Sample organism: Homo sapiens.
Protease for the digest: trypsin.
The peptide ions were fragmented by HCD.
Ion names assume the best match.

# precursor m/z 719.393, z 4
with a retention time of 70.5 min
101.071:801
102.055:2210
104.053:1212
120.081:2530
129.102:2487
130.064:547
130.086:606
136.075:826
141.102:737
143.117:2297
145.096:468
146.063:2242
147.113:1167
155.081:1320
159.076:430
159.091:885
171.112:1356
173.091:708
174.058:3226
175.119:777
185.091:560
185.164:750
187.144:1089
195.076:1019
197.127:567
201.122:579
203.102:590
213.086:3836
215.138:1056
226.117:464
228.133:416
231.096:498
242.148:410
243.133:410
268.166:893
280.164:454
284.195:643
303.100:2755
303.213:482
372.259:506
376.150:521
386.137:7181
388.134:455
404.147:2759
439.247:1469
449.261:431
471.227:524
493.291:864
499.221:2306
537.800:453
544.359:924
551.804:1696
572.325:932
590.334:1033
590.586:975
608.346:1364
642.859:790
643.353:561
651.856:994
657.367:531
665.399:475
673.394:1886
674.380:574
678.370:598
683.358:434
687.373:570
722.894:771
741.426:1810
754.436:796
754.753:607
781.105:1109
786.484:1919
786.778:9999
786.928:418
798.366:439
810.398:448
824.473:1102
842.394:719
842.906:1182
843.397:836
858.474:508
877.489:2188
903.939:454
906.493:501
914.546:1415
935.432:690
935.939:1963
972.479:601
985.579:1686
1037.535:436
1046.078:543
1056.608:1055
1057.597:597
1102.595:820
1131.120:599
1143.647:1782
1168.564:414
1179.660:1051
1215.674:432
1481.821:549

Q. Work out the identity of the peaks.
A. y1 +K at 147.11; y2 +R at 303.21; y4 +QL at 544.36; y5 +E at 673.39; y6 +L at 786.48; y7 +Q at 914.55; y8 +A at 985.58; y8^2+ at 493.29; y9 +A at 1056.61; y10 +S at 1143.65; y10^2+ at 572.33; y14 at 1481.82; y14^2+ at 741.43; y19^2+ at 1046.08; y21^2+ +GL at 1131.12; y21^3+ at 754.44; y22^2+ +P at 1179.66; y22^3+ at 786.78; y23^3+ +L at 824.47; b1 +[Acetyl]-M at 174.06; b2 +E at 303.10; b3 +T at 404.15; y1-18 at 129.10; y1-17 at 130.09; y7-17^2+ at 449.26; b3-18 at 386.14; b4-18 at 499.22; b19-17^2+ at 972.48; a1 at 146.06; a3 at 376.15; int. GL-28 at 143.12; int. PG at 155.08; int. SA at 159.08; int. GL at 171.11; int. PD-28 at 185.09; int. TL-28 at 187.14; int. TL-18 at 197.13; int. LS at 201.12; int. ET-28 at 203.10; int. PD at 213.09; int. TL at 215.14; int. PGA at 226.12; int. ET at 231.10; int. LQ at 242.15; int. LE at 243.13; int. LPG at 268.17; int. GLL at 284.20; immonium Q at 101.07; immonium E at 102.06; immonium M at 104.05

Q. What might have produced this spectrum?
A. [Acetyl]-METLPGLLQRPDPGALSAAQLEQLRK (confidence 0.99)

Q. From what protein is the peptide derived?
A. RIIa domain-containing protein 1 (RIIAD1, A6NNX1), residues 1 to 26.

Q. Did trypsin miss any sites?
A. Yes, 1: after R25.